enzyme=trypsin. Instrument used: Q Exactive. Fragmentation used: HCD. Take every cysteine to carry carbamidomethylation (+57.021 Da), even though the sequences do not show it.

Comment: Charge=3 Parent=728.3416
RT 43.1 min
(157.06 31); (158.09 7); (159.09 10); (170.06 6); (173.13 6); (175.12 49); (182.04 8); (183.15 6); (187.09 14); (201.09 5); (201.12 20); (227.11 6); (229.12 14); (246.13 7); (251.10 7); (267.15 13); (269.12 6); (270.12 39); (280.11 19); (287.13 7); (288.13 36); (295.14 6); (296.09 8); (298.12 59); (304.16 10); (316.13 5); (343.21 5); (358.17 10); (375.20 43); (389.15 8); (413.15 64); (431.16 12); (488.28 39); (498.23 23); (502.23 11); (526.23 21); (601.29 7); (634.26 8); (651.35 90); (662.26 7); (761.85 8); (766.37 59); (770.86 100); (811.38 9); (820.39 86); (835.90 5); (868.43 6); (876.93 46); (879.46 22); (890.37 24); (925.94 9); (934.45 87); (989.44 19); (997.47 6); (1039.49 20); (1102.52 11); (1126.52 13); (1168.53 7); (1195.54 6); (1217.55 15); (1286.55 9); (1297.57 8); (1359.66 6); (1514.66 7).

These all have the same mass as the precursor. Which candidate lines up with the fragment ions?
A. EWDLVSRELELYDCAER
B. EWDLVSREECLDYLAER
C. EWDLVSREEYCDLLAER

B - EWDLVSREECLDYLAER.

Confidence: almost certain
Interpreted peaks: 158.09 = y(1)-17, 159.09 = Imm-W, 175.12 = y(1), 201.09 = int. AE, 201.12 = int. DL-28, 229.12 = int. DL, 287.13 = y(2)-17, 288.13 = a(2), 298.12 = b(2)-18, 304.16 = y(2), 316.13 = b(2), 343.21 = int. VSR, 358.17 = y(3)-17, 375.20 = y(3), 389.15 = int. CLD, 413.15 = b(3)-18, 431.16 = b(3), 488.28 = y(4), 502.23 = int. SREE, 526.23 = b(4)-18, 651.35 = y(5), 761.85 = y(12)-18^2+, 766.37 = y(6), 770.86 = y(12)^2+, 811.38 = y(13)-18^2+, 820.39 = y(13)^2+, 868.43 = b(7)-18, 876.93 = y(14)^2+, 879.46 = y(7), 925.94 = y(15)-17^2+, 934.45 = y(15)^2+, 997.47 = b(8)-18, 1039.49 = y(8), 1126.52 = b(9)-18, 1168.53 = y(9), 1286.55 = b(10)-18, 1297.57 = y(10), 1514.66 = b(12)-18